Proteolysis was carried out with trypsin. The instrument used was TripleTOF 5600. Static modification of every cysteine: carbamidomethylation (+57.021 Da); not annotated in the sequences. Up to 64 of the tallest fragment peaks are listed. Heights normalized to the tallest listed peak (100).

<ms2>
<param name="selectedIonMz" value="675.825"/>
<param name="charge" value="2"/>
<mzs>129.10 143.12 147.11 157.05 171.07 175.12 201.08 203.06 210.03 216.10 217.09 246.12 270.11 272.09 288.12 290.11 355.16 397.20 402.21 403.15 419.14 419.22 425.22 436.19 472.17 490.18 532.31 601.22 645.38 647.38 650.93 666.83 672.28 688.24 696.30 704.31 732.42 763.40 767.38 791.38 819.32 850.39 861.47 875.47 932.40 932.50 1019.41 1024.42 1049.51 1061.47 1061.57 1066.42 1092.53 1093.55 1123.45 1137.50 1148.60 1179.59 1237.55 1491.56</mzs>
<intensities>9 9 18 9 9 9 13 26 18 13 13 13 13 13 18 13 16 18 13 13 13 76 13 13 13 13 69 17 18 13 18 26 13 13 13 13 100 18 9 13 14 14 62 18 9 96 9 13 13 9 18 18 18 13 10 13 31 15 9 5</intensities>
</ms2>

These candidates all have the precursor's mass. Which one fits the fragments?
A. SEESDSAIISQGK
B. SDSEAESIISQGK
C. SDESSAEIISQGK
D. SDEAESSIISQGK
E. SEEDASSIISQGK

SDSEAESIISQGK, listed as B. In terms of matched b and y ions, the counts are 3 for A, 11 for B, 7 for C, 7 for D and 4 for E.

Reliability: 0.99
Ions assigned: y7 = 732.42, y9 = 932.50, y4 = 419.22, y5 = 532.31, y8 = 861.47, y11 = 1148.60, b2 = 203.06, y6 = 645.38, y10 = 1061.57, int(SEA) = 288.12, b6-18 = 601.22, b7-18 = 688.24, int(SEA-18) = 270.11, b3-18 = 272.09, b4 = 419.14, b5-18 = 472.17, b5 = 490.18, y1-18 = 129.10